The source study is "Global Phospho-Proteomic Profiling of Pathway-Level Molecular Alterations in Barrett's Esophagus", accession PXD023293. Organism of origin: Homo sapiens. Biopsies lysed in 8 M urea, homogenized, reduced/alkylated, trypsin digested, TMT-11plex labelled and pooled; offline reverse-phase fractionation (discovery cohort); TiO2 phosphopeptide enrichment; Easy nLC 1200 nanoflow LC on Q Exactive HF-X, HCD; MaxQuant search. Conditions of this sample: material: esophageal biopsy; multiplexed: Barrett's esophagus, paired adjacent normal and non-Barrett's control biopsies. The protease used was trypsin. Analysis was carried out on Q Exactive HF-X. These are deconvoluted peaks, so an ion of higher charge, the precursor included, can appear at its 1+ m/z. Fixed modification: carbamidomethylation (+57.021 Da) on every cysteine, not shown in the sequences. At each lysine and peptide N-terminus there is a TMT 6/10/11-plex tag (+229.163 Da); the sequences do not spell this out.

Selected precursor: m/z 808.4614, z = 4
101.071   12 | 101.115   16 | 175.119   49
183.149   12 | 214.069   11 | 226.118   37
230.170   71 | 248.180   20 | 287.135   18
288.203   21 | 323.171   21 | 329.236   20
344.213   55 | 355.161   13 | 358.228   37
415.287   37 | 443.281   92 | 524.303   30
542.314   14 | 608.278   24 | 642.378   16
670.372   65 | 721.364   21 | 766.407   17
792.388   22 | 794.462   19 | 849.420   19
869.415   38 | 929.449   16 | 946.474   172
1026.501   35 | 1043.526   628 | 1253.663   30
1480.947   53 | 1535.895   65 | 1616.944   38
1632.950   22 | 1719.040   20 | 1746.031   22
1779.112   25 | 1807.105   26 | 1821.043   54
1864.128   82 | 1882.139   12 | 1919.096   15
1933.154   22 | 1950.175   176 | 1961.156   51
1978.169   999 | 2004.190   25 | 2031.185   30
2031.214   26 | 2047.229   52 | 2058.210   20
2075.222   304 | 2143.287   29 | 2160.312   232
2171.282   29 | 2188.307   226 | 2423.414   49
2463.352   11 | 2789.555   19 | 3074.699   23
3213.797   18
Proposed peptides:
1) NVPPEKKPTQGNPLPPQIFNGDR (prob. 99%)
Monoisotopic mass: 3229.8180 Da
Mass error: -0.5 ppm
Backbone bonds with an ion: 13 of 22
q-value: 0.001
Protein match: SH3 domain-binding glutamic acid-rich-like protein 2 (SH3BGRL2, Q9UJC5)
Position in protein: 52-74
Residues the ladder does not order: P3-K7, P8-Q10, F19-D22
Assigned peaks: b12 = 1978.169; y9 = 1043.526; b13 = 2075.222; a14 = 2160.312; b14 = 2188.307; a12 = 1950.175; y8 = 946.474; b2 = 443.281; b11 = 1864.128; cleaved tag = 230.170; b1 = 344.213; b7 = 1480.947; a13 = 2047.229; b12-NH3 = 1961.156; y1 = 175.119; int(PQ) = 226.118; a2 = 415.287; y9-NH3 = 1026.501; y11 = 1253.663; b14-NH3 = 2171.282; b10 = 1807.105; a10 = 1779.112; y5 = 608.278; int(PPQ) = 323.171; y6 = 721.364; b13-NH3 = 2058.210; y7 = 849.420; int(TQG) = 287.135; y8-NH3 = 929.449; immonium Q = 101.071